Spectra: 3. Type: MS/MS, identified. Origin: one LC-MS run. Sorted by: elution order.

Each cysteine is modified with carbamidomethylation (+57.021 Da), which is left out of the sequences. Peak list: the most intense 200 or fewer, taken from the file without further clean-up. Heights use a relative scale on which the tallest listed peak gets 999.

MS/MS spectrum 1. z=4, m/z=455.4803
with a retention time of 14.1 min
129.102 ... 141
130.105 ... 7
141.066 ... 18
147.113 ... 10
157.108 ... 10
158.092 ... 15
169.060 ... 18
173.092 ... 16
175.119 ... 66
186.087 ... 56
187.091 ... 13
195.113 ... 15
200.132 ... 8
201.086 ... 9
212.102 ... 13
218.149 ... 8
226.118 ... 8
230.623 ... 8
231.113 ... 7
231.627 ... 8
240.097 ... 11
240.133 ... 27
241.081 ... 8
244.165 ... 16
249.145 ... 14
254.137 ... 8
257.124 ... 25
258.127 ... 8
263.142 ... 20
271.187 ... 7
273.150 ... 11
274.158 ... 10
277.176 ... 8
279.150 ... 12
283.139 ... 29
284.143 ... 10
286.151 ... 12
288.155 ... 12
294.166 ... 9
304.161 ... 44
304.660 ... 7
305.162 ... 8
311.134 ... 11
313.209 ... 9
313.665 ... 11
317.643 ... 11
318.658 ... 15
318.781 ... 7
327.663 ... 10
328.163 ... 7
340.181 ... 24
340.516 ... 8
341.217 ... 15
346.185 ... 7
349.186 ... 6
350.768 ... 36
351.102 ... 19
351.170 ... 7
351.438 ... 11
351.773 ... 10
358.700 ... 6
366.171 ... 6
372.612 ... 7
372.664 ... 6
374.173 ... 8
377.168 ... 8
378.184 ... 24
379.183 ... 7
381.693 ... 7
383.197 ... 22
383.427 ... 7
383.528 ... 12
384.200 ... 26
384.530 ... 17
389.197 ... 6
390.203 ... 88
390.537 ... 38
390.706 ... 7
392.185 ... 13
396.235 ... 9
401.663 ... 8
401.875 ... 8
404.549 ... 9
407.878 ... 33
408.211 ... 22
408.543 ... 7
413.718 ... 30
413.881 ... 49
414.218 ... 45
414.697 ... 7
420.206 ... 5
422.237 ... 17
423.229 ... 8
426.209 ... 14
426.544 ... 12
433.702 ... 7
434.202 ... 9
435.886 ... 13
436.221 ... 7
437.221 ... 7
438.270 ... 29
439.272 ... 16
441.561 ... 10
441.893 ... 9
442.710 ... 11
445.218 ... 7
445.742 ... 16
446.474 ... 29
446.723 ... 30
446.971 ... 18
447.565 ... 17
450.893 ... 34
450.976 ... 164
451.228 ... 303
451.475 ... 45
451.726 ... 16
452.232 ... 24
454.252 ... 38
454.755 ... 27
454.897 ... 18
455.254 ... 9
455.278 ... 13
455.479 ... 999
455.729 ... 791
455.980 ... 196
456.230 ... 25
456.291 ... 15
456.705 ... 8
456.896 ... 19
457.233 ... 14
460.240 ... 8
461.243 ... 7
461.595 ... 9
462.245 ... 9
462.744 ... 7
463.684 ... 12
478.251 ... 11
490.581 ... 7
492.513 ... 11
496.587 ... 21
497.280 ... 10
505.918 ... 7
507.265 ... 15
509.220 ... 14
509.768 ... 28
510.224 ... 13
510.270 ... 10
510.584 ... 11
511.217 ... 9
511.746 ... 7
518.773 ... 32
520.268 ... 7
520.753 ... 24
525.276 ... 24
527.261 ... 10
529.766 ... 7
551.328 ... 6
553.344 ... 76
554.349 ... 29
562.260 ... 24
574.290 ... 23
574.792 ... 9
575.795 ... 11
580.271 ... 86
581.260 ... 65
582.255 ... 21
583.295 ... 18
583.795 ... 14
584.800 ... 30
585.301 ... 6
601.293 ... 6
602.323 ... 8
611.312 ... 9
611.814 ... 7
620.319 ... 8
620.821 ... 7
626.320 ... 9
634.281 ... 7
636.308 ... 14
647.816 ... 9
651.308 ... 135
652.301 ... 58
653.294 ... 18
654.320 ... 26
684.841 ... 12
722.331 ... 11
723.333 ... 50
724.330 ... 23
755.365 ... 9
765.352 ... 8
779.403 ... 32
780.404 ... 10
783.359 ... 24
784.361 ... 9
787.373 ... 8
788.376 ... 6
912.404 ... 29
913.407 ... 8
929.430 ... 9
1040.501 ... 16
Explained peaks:
mz,ion
157.108,y1-H2O
158.092,y1-NH3
173.092,internal-AE-CO
175.119,y1
201.086,internal-AE
226.118,y3(2+)
240.133,b2
254.137,b4-H2O(2+)
263.142,b4(2+)
286.151,y2-H2O
304.161,y2
305.162,y2 13C
317.643,y5-NH3(2+)
318.658,b5-H2O(2+)
327.663,b5(2+)
346.185,y8(3+)
381.693,y6-NH3(2+)
389.197,y9(3+)
390.203,y6(2+)
390.706,y6(2+) 13C
392.185,b6(2+)
396.235,b3
413.881,b10(3+)
414.218,b10(3+) 13C
434.202,y3-NH3
445.742,y7-NH3(2+)
450.976,precursor-H2O(4+)
451.228,y3
452.232,y3 13C
455.479,precursor(4+)
455.729,precursor(4+) 13C
455.980,precursor(4+) 13C2
456.230,precursor(4+) 13C3
497.280,a4
505.918,b12(3+)
507.265,b4-H2O
509.768,y8-H2O(2+)
510.270,y8-H2O(2+) 13C
511.746,b8-H2O(2+)
518.773,y8(2+)
520.753,b8(2+)
525.276,b4
527.261,y12(3+)
562.260,y4-H2O
574.290,y9-H2O(2+)
574.792,y9-H2O(2+) 13C
575.795,b9-H2O(2+)
580.271,y4
583.295,y9(2+)
583.795,y9(2+) 13C
584.800,b9(2+)
585.301,b9(2+) 13C
611.312,b10-H2O(2+)
611.814,b10-H2O(2+) 13C
620.319,b10(2+)
620.821,b10(2+) 13C
626.320,a5
634.281,y5-NH3
636.308,b5-H2O
647.816,y10(2+)
651.308,y5
654.320,b5
684.841,b11(2+)
755.365,a6
765.352,b6-H2O
779.403,y6
780.404,y6 13C
783.359,b6
784.361,b6 13C
912.404,b7
913.407,b7 13C
1040.501,b8
Top hit: [Gln->pyro-Glu]-QKREEEEKKAEFER - near certain
Likely co-fragmented peptide: ANAAAMCAK [z=2] - y1 147.113, b2 186.087, y2 218.149, b3 257.124, b4 328.163, y4 509.220, y7 722.331

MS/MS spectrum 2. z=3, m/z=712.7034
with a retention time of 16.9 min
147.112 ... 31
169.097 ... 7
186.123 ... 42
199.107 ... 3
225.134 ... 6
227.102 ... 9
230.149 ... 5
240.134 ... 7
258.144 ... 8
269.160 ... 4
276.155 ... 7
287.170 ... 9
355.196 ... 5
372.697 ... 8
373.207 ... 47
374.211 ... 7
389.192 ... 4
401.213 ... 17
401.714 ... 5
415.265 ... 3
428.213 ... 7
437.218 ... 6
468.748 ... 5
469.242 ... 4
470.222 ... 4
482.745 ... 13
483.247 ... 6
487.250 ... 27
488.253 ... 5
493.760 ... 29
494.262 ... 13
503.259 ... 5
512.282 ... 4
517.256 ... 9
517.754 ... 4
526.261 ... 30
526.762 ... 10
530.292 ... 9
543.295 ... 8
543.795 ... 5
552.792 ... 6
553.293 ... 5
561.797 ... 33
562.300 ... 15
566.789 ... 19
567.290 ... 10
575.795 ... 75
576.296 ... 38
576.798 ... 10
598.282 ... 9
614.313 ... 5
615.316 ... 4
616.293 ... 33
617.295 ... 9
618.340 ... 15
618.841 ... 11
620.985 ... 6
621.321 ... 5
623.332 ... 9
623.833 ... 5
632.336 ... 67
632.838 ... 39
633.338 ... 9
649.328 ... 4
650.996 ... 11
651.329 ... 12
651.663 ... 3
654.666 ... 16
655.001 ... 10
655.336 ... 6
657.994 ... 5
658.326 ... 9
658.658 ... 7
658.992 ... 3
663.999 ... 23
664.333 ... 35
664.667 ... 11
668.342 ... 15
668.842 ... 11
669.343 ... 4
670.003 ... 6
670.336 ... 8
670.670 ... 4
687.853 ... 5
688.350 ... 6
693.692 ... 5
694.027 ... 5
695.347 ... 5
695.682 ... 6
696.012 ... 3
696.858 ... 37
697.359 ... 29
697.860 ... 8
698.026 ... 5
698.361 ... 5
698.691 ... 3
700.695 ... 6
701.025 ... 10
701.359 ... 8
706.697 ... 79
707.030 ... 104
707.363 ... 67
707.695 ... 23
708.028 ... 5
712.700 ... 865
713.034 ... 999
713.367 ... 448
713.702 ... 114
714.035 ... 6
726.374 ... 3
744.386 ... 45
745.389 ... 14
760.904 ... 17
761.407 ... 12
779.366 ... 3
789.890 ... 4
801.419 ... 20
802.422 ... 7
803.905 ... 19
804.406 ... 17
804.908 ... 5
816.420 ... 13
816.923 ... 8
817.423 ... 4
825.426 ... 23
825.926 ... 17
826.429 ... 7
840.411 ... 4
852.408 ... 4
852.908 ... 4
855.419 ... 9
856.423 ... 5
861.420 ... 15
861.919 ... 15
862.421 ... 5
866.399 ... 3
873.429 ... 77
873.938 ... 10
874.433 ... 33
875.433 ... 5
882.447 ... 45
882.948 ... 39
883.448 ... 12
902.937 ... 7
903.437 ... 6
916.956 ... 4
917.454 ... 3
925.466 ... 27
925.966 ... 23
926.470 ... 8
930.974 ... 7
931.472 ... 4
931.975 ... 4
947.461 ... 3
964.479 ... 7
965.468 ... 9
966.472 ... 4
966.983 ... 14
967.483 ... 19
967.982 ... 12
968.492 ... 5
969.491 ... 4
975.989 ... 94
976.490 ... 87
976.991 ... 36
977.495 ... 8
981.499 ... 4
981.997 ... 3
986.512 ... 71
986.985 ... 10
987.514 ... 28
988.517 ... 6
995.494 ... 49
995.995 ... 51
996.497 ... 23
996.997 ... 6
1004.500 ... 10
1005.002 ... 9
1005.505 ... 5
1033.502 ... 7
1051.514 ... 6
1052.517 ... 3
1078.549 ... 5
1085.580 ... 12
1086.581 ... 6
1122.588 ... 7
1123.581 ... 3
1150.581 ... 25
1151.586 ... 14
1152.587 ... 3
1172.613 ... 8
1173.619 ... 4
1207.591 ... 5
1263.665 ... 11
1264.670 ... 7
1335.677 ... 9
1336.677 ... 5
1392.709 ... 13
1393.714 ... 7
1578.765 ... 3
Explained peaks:
mz,ion
147.112,y1
169.097,b2-NH3
186.123,b2
199.107,internal-PE-CO
227.102,internal-PE
230.149,internal-KT
258.144,y2-H2O
269.160,b3-H2O
276.155,y2
287.170,b3
355.196,y3-H2O
372.697,y6(2+)
373.207,y3
374.211,y3 13C
401.213,b7(2+)
401.714,b7(2+) 13C
415.265,b4
428.213,y7-H2O(2+)
437.218,y7(2+)
469.242,y4-H2O
470.222,y4-NH3
482.745,b8(2+)
483.247,b8(2+) 13C
487.250,y4
488.253,y4 13C
493.760,y8(2+)
494.262,y8(2+) 13C
512.282,b5-H2O
517.256,b9-H2O(2+)
517.754,b9-H2O(2+) 13C
526.261,b9(2+)
526.762,b9(2+) 13C
530.292,b5
543.295,y9(2+)
543.795,y9(2+) 13C
566.789,b10-H2O(2+)
567.290,b10-H2O(2+) 13C
575.795,b10(2+)
576.296,b10(2+) 13C
576.798,b10(2+) 13C2
598.282,y5-H2O
616.293,y5
617.295,y5 13C
623.332,b11-H2O(2+)
623.833,b11-H2O(2+) 13C
632.336,b11(2+)
632.838,b11(2+) 13C
633.338,b11(2+) 13C2
650.996,y16(3+)
651.329,y16(3+) 13C
651.663,y16(3+) 13C2
668.342,y11(2+)
668.842,y11(2+) 13C
669.343,y11(2+) 13C2
687.853,b12-H2O(2+)
688.350,b12-NH3(2+)
693.692,y17(3+)
694.027,y17(3+) 13C
696.858,b12(2+)
697.359,b12(2+) 13C
697.860,b12(2+) 13C2
698.361,b12(2+) 13C3
706.697,precursor-H2O(3+)
707.030,precursor-H2O(3+) 13C
707.363,precursor-H2O(3+) 13C2
707.695,precursor-H2O(3+) 13C3
712.700,precursor(3+)
713.034,precursor(3+) 13C
713.367,precursor(3+) 13C2
713.702,precursor(3+) 13C3
726.374,y6-H2O
744.386,y6
745.389,y6 13C
760.904,b13(2+)
761.407,b13(2+) 13C
801.419,b7
802.422,b7 13C
803.905,y13(2+)
804.406,y13(2+) 13C
804.908,y13(2+) 13C2
816.420,b14-H2O(2+)
816.923,b14-H2O(2+) 13C
817.423,b14-H2O(2+) 13C2
825.426,b14(2+)
825.926,b14(2+) 13C
826.429,b14(2+) 13C2
852.408,y14-H2O(2+)
852.908,y14-H2O(2+) 13C
855.419,y7-H2O
856.423,y7-H2O 13C
861.420,y14(2+)
861.919,y14(2+) 13C
862.421,y14(2+) 13C2
873.429,y7
874.433,y7 13C
875.433,y7 13C2
882.447,b15(2+)
882.948,b15(2+) 13C
883.448,b15(2+) 13C2
916.956,y15-NH3(2+)
917.454,y15-NH3(2+) 13C
925.466,y15(2+)
925.966,y15(2+) 13C
926.470,y15(2+) 13C2
930.974,b16(2+)
931.472,b16(2+) 13C
931.975,b16(2+) 13C2
947.461,b8-NH3
964.479,b8
966.983,y16-H2O(2+)
967.483,y16-NH3(2+)
967.982,y16-NH3(2+) 13C
968.492,y16-NH3(2+) 13C2
975.989,y16(2+)
976.490,y16(2+) 13C
976.991,y16(2+) 13C2
977.495,y16(2+) 13C3
986.512,y8
986.985,b17-NH3(2+)
987.514,y8 13C
988.517,y8 13C2
995.494,b17(2+)
995.995,b17(2+) 13C
996.497,b17(2+) 13C2
996.997,b17(2+) 13C3
1033.502,b9-H2O
1051.514,b9
1052.517,b9 13C
1085.580,y9
1086.581,y9 13C
1122.588,a10
1150.581,b10
1151.586,b10 13C
1152.587,b10 13C2
1172.613,y10
1173.619,y10 13C
1263.665,b11
1264.670,b11 13C
1335.677,y11
1336.677,y11 13C
1392.709,b12
1393.714,b12 13C
Top hit: GKTKDRDYSVLEKENPEK - near certain

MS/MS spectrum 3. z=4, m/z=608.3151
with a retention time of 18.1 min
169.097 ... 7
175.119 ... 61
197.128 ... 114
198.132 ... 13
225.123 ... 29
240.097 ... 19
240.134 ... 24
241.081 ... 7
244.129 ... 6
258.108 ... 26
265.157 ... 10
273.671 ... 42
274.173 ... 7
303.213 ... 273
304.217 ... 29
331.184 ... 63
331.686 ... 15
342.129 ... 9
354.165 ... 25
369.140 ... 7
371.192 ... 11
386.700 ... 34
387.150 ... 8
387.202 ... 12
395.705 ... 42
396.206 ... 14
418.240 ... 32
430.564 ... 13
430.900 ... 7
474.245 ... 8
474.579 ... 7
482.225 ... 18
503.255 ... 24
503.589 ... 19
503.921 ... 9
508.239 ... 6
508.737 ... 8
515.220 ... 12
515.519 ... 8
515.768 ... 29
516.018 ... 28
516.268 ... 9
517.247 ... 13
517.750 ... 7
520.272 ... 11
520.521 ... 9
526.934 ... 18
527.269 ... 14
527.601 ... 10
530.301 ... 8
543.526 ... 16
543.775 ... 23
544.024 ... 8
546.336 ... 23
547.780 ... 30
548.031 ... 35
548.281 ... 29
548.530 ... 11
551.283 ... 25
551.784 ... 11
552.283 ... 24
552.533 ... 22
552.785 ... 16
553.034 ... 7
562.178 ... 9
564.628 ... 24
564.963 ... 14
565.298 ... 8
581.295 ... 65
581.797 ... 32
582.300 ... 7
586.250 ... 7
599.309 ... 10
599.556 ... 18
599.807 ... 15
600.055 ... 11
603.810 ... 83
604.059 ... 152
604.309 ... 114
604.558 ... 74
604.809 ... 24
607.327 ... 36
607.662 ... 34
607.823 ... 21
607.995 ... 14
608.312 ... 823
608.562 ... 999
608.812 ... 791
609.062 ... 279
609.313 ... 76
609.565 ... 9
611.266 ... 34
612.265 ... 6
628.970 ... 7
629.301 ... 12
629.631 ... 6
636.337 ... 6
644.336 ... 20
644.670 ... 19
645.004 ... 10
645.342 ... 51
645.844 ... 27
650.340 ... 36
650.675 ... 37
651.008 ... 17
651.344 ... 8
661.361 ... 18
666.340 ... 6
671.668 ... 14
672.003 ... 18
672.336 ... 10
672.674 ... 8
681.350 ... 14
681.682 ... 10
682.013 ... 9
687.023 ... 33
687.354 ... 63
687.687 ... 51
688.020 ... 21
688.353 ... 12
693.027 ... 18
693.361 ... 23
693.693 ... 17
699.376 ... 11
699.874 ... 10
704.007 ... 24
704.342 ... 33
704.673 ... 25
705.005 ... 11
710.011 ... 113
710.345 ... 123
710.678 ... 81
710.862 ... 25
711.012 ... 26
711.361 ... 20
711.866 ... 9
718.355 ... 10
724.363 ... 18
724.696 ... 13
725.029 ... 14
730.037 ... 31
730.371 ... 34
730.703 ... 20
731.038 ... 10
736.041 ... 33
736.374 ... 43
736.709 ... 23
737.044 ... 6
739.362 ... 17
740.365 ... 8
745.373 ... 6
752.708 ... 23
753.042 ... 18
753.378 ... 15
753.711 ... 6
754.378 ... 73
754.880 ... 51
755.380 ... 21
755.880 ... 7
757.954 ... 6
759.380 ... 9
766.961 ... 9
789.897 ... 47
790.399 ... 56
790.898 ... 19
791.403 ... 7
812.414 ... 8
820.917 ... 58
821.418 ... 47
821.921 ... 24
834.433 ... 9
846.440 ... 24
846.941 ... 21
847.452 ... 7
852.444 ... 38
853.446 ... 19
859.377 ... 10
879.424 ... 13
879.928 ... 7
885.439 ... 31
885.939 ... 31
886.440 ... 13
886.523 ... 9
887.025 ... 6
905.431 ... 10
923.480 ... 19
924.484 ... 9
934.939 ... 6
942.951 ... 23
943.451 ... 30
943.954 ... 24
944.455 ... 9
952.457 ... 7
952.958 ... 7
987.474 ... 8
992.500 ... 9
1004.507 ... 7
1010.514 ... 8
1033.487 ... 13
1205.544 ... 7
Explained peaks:
mz,ion
175.119,y1
197.128,a2
198.132,a2 13C
225.123,b2
240.097,internal-EQ-H2O
244.129,internal-DK
258.108,internal-EQ
265.157,y4-NH3(2+)
273.671,y4(2+)
274.173,y4(2+) 13C
303.213,y2
304.217,y2 13C
331.184,y5(2+)
331.686,y5(2+) 13C
354.165,b3
369.140,internal-EQE-H2O
371.192,internal-IEQ
386.700,y6-H2O(2+)
387.150,internal-EQE
387.202,y6-H2O(2+) 13C
395.705,y6(2+)
396.206,y6(2+) 13C
418.240,y3
430.564,y10(3+)
430.900,y10(3+) 13C
474.245,y11(3+)
474.579,y11(3+) 13C
482.225,b4
503.255,y12(3+)
503.589,y12(3+) 13C
503.921,y12(3+) 13C2
508.239,y8-H2O(2+)
508.737,y8-NH3(2+)
517.247,y8(2+)
517.750,y8(2+) 13C
526.934,y13(3+)
527.269,y13(3+) 13C
527.601,y13(3+) 13C2
546.336,y4
552.283,y18(4+)
552.533,y18(4+) 13C
552.785,y18(4+) 13C2
553.034,y18(4+) 13C3
564.628,y14(3+)
564.963,y14(3+) 13C
565.298,y14(3+) 13C2
581.295,y9(2+)
581.797,y9(2+) 13C
582.300,y9(2+) 13C2
603.810,precursor-H2O(4+)
604.059,precursor-NH3(4+)
604.309,precursor-NH3(4+) 13C
604.558,precursor-NH3(4+) 13C2
604.809,precursor-NH3(4+) 13C3
608.312,precursor(4+)
608.562,precursor(4+) 13C
608.812,precursor(4+) 13C2
609.062,precursor(4+) 13C3
611.266,b5
612.265,b5 13C
628.970,b16(3+)
629.301,b16(3+) 13C
629.631,b16(3+) 13C2
636.337,y10-H2O(2+)
644.336,y5-NH3
645.342,y10(2+)
645.844,y10(2+) 13C
650.340,y16(3+)
650.675,y16(3+) 13C
651.008,y16(3+) 13C2
651.344,y16(3+) 13C3
661.361,y5
671.668,b17(3+)
672.003,b17(3+) 13C
672.336,b17(3+) 13C2
672.674,b17(3+) 13C3
693.027,y17(3+)
693.361,y17(3+) 13C
693.693,y17(3+) 13C2
699.376,b12(2+)
699.874,b12(2+) 13C
710.011,b18(3+)
710.345,b18(3+) 13C
710.678,b18(3+) 13C2
710.862,y11(2+)
711.012,b18(3+) 13C3
711.361,a6
736.041,y18(3+)
736.374,y18(3+) 13C
736.709,y18(3+) 13C2
737.044,y18(3+) 13C3
739.362,b6
740.365,b6 13C
745.373,y12-H2O(2+)
752.708,b19(3+)
753.042,b19(3+) 13C
753.378,b19(3+) 13C2
753.711,b19(3+) 13C3
754.378,y12(2+)
754.880,y12(2+) 13C
755.380,y12(2+) 13C2
755.880,y12(2+) 13C3
789.897,y13(2+)
790.399,y6
791.403,y6 13C
820.917,b14(2+)
821.418,b14(2+) 13C
821.921,b14(2+) 13C2
834.433,b7-H2O
846.440,y14(2+)
846.941,y14(2+) 13C
852.444,b7
853.446,b7 13C
885.439,b15(2+)
885.939,b15(2+) 13C
886.440,b15(2+) 13C2
905.431,y7
923.480,b8
924.484,b8 13C
942.951,b16(2+)
943.451,b16(2+) 13C
943.954,b16(2+) 13C2
944.455,b16(2+) 13C3
992.500,b9-H2O
1010.514,b9
1033.487,y8
Top hit: [Gln->pyro-Glu]-QIEQEKLASMKKQDEDKDKR - near certain

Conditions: The sample originates from Homo sapiens. Conditions of this sample: strain: HEK293T; material: cells. The sample was digested using trypsin. Ions fragmented via HCD.